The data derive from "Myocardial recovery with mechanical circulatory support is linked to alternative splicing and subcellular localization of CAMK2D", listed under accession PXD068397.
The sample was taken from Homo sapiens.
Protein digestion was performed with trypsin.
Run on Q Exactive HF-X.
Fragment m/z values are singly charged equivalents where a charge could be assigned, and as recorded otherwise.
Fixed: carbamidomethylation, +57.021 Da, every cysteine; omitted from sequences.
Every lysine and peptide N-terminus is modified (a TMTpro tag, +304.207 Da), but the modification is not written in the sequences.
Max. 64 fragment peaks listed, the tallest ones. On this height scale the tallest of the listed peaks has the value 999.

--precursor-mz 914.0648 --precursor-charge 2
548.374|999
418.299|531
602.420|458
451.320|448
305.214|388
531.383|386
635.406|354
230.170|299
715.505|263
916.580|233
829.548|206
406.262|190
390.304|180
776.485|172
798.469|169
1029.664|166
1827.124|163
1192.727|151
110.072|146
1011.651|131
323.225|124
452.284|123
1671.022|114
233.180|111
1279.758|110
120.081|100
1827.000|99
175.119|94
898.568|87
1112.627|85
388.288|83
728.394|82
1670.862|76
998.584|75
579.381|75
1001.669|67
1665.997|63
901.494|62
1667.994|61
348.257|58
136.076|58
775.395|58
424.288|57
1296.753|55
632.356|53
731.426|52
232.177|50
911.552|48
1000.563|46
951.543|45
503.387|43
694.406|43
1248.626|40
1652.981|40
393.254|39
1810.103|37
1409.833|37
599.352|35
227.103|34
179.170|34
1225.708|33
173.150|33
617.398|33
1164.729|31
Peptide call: LLALNSLYSPK
ID confidence: very high
Competing matches: none in contention
Modified residues: only the fixed ones | Calculated monoisotopic mass: 1826.1163 Da | Share of listed intensity explained: 68% | Bond coverage: 10 of 10 | Protein's organism: Homo sapiens | Neutral mass: 1826.115 Da
Fragment annotation:
451.32,y1+
548.37,y2+
635.41,y3+
798.47,y4+
911.55,y5+
998.58,y6+
1112.63,y7+
1225.71,y8+
1296.75,y9+
1409.83,y10+
418.30,b1+
531.38,b2+
602.42,b3+
715.51,b4+
829.55,b5+
916.58,b6+
1029.66,b7+
1192.73,b8+
1279.76,b9+
617.40,y3-H2O+
898.57,b6-H2O+
1011.65,b7-H2O+
390.30,a1+
503.39,a2+
1001.67,a7+
1164.73,a8+
1827.12,p+
136.08,immonium Y
305.21,cleaved tag